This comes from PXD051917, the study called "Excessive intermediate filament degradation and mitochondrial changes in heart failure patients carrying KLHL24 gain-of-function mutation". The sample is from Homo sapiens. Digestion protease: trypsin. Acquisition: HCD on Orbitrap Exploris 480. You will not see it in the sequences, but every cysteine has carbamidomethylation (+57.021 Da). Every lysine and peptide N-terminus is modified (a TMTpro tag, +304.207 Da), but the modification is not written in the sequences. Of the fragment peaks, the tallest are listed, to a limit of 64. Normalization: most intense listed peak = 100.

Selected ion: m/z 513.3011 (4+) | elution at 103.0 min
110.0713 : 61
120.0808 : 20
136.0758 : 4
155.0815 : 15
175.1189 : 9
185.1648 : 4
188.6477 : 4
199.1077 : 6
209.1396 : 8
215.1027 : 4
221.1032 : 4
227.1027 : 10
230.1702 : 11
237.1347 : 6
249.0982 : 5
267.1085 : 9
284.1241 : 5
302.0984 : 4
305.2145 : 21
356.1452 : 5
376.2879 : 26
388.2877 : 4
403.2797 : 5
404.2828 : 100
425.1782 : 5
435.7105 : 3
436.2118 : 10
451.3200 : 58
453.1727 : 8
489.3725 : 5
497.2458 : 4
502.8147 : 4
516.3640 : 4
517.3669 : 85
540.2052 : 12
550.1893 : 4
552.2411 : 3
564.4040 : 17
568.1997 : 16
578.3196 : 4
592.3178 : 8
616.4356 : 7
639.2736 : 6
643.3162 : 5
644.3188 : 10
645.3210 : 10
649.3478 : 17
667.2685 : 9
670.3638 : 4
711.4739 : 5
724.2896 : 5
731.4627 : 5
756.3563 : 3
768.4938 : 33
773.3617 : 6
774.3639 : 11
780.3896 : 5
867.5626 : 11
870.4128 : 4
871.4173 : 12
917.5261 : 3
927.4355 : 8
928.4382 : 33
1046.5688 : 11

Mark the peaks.
451.3200: y1+, 564.4040: y2+, 711.4739: y3+, 768.4938: y4+, 867.5626: y5+, 502.8147: y6++, 404.2828: b1+, 517.3669: b2+, 616.4356: b3+, 731.4627: b4+, 917.5261: b6+, 1046.5688: b7+, 592.3178: b8++, 670.3638: b10++, 376.2879: a1+, 489.3725: a2+, 209.1396: HV-CO internal, 215.1027: VD internal, 237.1347: HV internal, 249.0982: EH-H2O internal, 267.1085: EH internal, 302.0984: DGE internal, 453.1727: GEEH internal, 110.0713: Imm-H, 120.0808: Imm-F, 305.2145: intact tag

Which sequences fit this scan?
{"VLVDGEEHVGFLK": "confident"}